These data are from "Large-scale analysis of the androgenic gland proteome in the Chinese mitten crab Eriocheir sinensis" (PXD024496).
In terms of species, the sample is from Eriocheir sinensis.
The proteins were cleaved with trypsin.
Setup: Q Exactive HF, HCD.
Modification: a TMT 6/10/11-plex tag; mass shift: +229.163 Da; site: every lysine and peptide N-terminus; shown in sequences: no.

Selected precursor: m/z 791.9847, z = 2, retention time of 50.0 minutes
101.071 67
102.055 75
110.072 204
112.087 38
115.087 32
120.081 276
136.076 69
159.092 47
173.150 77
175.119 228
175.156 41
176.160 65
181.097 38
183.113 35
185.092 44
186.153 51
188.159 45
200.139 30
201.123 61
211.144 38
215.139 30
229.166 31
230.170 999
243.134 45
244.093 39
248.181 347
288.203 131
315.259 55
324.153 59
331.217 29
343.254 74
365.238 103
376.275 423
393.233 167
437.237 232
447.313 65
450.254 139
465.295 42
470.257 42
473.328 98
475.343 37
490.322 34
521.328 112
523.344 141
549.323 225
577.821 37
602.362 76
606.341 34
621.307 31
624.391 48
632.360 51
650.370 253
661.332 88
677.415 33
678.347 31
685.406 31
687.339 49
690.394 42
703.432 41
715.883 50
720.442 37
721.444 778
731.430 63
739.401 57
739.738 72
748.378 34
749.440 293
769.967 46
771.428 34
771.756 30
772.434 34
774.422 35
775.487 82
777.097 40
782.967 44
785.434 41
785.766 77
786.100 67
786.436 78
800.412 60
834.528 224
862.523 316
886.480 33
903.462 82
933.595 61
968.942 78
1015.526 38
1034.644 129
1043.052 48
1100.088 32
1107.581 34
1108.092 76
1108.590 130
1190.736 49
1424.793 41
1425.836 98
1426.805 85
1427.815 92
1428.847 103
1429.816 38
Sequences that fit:
  YGVTVLPTFK 0.99
Mods: only the fixed ones
Monoisotopic mass: 1581.9536 Da
Precursor mass error: +0.8 ppm
Intensity explained: 51%
Bonds covered: 9 of 9
Protein match: Maltose/maltodextrin-binding periplasmic protein (malE, P0AEX9)
Order not fixed by the main ion series: none
Interpreted peaks: 120.081 -> Imm-F, 136.076 -> Imm-Y, 183.113 -> internal-VT-H2O, 201.123 -> internal-VT, 211.144 -> internal-LP, 230.170 -> intact tag, 365.238 -> a1, 376.275 -> y1, 393.233 -> b1, 450.254 -> b2, 521.328 -> a3, 523.344 -> y2, 549.323 -> b3, 624.391 -> y3, 632.360 -> b4-H2O, 650.370 -> b4, 703.432 -> y4-H2O, 721.444 -> y4, 731.430 -> b5-H2O, 749.440 -> b5, 834.528 -> y5, 862.523 -> b6, 933.595 -> y6, 1034.644 -> y7, 1190.736 -> y9